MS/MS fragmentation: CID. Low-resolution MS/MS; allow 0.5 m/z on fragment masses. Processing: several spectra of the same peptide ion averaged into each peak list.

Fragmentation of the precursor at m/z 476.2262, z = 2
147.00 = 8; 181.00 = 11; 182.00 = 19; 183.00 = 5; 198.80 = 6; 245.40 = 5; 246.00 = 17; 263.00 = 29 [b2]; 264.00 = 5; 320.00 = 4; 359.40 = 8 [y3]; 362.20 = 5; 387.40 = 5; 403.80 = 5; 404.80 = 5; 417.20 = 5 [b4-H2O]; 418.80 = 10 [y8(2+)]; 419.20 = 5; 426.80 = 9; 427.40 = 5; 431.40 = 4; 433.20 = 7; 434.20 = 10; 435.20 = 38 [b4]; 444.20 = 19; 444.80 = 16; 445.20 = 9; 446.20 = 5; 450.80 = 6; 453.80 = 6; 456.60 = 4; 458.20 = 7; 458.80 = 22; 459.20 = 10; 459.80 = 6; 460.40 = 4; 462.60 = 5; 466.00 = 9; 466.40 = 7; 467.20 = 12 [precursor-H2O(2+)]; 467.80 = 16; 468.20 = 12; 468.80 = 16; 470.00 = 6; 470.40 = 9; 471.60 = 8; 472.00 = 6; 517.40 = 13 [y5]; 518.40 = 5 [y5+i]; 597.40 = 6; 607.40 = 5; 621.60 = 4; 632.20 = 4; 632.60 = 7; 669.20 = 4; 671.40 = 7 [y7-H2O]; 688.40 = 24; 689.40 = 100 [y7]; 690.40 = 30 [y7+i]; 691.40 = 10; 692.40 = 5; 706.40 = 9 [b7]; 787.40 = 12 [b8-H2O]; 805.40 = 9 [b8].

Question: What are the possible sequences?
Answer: DM(+15.99)GDSALVK
Posterior probability: 0.99

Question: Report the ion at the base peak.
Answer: The annotation at m/z 689.40 is y7, which stands for the last 7 residues (GDSALVK), charge 1+.

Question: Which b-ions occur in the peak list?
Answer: b2, b4, b7 and b8.

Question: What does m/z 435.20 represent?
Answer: The peak at m/z 435.20 is b4: the first 4 residues (DMGD), charge 1+.

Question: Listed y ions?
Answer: y3, y5, y7 and y8.